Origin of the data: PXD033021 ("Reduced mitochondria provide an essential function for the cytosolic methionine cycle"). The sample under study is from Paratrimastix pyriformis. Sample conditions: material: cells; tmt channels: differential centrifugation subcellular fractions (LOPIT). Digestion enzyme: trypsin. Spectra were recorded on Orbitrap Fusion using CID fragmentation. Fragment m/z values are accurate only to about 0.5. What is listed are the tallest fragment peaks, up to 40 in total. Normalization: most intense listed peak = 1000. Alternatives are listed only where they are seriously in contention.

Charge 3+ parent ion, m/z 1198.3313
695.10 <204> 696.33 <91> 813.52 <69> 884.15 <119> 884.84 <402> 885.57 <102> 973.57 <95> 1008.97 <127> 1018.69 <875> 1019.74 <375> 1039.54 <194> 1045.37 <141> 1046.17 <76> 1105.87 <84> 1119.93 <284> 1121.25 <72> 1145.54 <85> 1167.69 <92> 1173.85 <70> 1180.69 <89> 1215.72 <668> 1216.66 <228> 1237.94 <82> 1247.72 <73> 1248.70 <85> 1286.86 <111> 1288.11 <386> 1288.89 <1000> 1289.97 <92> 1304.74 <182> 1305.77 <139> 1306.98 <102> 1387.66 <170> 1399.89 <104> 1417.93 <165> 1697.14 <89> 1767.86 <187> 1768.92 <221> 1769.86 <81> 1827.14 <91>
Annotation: 1018.69 = y7, 1119.93 = y8 +T, 1247.72 = y9 +Q, 1304.74 = y10 +G, 1417.93 = y11 +L, 1105.87 = y19^2+, 813.52 = b6, 973.57 = b7 +C(+57.02), 1215.72 = b9 +EL, 1697.14 = b14, 1767.86 = b15 +A, 884.84 = b15^2+, 1039.54 = b18^2+ +PLV, 1145.54 = b20^2+ +VL, 1173.85 = b21^2+ +G, 1237.94 = b22^2+ +Q, 1288.11 = b23^2+ +T, 1286.86 = y10-H2O, 1399.89 = y11-H2O, 1019.74 = y7 iso1, 1216.66 = b9 iso1, 1305.77 = y10 iso1, 1768.92 = b15 iso1
Proposed peptide: (+229.16)-GAQVVEC(+57.02)ELPAGQQAPLVVLGQTPLLGMMK(+229.16) [90%]
Modifications: a TMT 6/10/11-plex tag on the N-terminus, carbamidomethylation on C7 and a TMT 6/10/11-plex tag on K30
Formula: C153[13C]8H272N38[15N]2O45S3
Monoisotopic mass: 3591.9596 Da
Share of listed intensity explained: 65%
Cleavages seen: 12 of 29
Protein: Narbonolide/10-deoxymethynolide synthase PikA1 (PAPYR_8948, A0ABQ8U9J5)
Protein positions: 11135-11164
Neutral mass: 3591.972 Da
Order not shown by the fragments: G1-E6, E8-L9, P10-A11, G12-Q14, P16-V18, P24-K30